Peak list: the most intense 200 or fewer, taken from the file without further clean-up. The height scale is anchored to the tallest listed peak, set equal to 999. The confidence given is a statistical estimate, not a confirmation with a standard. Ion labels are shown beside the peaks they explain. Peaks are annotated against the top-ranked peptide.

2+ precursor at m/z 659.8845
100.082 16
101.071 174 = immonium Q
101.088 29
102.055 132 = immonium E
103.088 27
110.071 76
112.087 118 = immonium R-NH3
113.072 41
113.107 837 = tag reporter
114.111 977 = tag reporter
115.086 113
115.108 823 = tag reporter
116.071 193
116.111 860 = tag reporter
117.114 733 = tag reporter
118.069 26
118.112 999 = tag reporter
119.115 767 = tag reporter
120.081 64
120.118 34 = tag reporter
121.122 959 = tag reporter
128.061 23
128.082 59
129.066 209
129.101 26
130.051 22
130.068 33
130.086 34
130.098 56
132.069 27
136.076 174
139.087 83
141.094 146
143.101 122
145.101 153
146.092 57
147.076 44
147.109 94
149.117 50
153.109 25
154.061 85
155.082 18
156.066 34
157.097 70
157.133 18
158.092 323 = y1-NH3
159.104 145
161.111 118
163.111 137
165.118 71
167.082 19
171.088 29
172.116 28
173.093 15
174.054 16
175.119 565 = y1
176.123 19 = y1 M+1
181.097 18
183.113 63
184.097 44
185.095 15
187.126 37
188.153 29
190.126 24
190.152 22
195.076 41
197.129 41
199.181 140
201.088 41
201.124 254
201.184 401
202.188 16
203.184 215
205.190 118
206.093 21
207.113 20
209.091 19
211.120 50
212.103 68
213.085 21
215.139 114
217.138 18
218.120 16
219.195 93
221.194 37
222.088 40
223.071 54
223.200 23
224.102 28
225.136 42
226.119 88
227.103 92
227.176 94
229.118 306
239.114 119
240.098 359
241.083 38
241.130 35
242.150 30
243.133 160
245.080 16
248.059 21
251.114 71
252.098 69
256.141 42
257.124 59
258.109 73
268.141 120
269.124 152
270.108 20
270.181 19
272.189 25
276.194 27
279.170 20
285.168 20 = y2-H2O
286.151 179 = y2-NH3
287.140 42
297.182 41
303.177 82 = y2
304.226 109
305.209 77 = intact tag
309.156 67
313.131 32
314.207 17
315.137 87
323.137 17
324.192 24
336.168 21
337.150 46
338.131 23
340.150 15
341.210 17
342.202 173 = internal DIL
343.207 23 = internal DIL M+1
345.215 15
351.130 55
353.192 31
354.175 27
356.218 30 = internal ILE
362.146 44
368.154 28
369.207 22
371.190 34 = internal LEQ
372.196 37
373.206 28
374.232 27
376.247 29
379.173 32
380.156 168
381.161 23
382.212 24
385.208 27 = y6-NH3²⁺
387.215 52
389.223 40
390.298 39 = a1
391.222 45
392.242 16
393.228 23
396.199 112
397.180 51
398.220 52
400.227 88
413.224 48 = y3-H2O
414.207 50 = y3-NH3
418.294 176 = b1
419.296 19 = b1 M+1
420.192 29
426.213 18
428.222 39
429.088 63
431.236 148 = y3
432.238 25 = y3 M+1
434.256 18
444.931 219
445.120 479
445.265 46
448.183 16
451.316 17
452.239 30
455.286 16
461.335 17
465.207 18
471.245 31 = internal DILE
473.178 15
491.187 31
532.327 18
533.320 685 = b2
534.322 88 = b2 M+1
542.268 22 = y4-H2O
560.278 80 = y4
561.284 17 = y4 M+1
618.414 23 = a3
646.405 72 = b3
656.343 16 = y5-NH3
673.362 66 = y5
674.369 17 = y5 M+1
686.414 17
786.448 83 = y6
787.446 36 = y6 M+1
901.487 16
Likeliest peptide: [+304.2054]-LDILEQQR
Conf.: 0.99
Monoisotopic mass: 1317.7559 Da
Intensity explained: 52%
Bonds covered: 7 of 7
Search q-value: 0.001
Neutral mass: 1317.754 Da
Residues whose order the peaks leave open: none

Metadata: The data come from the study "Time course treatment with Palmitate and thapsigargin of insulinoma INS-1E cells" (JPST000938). Species: Rattus rattus. The sample: material: INS-1E insulinoma cells; strain: INS-1E. Protein cleavage by trypsin. Precursors were fragmented using HCD; instrument: LTQ Orbitrap Velos.